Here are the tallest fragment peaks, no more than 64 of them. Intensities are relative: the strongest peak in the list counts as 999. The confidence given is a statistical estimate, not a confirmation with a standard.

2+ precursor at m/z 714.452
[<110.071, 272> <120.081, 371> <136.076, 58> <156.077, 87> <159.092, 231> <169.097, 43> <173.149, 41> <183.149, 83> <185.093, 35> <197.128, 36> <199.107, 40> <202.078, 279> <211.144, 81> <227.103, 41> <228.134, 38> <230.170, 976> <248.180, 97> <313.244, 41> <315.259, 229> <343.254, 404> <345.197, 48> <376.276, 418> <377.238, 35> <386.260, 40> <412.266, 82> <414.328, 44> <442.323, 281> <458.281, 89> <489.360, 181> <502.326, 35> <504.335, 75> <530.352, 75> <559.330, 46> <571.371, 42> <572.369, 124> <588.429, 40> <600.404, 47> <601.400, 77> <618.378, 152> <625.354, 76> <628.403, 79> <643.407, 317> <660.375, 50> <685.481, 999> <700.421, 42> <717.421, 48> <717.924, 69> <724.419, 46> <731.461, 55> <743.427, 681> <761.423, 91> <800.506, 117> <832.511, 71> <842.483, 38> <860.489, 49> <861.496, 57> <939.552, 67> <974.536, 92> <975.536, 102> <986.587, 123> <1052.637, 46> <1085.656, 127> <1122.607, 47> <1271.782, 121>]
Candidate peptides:
- [+229.1629]-IVWDPVLK[+229.1629]: 0.99
Modifications: a TMT 6/10/11-plex tag on the N-terminus and a TMT 6/10/11-plex tag on K8 | Calculated monoisotopic mass: 1426.8954 Da | Cleavages seen: 7 of 7 | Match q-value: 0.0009 | Neutral mass: 1426.889 Da
Identified fragments: y4 at 685.481, intact tag at 230.170, b4 at 743.427, y1 at 376.276, b1 at 343.254, b2 at 442.323, Imm-W at 159.092, a1 at 315.259, y2 at 489.360, y7 at 1085.656, y6 at 986.587, y5 at 800.506, b3 at 628.403, b6 at 939.552, a3 at 600.404, b7 at 1052.637, a2 at 414.328, y3 at 588.429, PV internal at 197.128

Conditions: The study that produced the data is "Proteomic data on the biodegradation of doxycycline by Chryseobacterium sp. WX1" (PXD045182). Source organism: Chryseobacterium sp. P567. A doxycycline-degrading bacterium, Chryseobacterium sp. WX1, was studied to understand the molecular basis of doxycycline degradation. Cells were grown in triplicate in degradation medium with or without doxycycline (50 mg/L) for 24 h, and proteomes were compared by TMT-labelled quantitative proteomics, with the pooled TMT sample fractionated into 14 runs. Sample conditions: strain: WX1; material: cells; time: 24 h; medium: doxycycline degradation medium. Digestion: trypsin. Note that the data were acquired on Orbitrap Exploris 480 with HCD fragmentation.